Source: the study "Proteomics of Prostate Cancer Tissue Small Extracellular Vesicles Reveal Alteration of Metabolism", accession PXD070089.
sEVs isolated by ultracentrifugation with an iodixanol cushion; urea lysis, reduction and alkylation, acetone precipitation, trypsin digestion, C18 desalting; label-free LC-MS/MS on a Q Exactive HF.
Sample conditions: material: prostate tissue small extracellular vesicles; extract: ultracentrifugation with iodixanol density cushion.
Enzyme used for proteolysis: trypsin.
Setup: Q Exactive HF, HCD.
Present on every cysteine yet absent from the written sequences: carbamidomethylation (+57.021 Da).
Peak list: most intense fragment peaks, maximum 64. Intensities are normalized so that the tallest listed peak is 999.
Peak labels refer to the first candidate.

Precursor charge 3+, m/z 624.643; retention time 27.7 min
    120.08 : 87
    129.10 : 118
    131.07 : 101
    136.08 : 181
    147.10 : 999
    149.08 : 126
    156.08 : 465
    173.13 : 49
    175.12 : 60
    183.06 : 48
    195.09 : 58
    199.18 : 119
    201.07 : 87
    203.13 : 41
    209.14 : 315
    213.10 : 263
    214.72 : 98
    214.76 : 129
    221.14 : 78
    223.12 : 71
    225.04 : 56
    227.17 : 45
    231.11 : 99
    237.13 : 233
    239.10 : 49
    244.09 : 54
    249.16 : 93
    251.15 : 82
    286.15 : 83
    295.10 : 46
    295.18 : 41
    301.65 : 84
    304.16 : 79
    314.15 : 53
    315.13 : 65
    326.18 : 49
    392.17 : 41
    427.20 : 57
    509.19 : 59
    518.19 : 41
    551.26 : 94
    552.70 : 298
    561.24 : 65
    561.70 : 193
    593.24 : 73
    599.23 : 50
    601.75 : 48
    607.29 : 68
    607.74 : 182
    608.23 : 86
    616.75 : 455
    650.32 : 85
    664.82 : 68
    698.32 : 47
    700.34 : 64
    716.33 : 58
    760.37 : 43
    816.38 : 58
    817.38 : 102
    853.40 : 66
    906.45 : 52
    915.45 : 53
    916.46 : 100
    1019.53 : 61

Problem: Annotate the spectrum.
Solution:
156.08,y(1)
213.10,y(2)
326.18,y(3)
716.33,y(7)
853.40,y(8)
427.20,y(8)++
237.13,b(2)
551.26,b(5)
650.32,b(6)
906.45,b(8)
1019.53,b(9)
664.82,b(12)++
700.34,b(13)++
195.09,y(2)-H2O
698.32,y(7)-H2O
760.37,b(7)-H2O
209.14,a(2)
244.09,internal GDA
315.13,internal DQA
120.08,imm(F)

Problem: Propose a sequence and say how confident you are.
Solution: HVDQAVQQLHGDAFLGH
Probability: 99%

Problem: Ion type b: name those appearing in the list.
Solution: b2, b5, b6, b8, b9, b12 and b13.

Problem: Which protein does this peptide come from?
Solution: Collagen alpha-6(VI) chain (Col6a6, Q8C6K9), residues 2046 to 2062.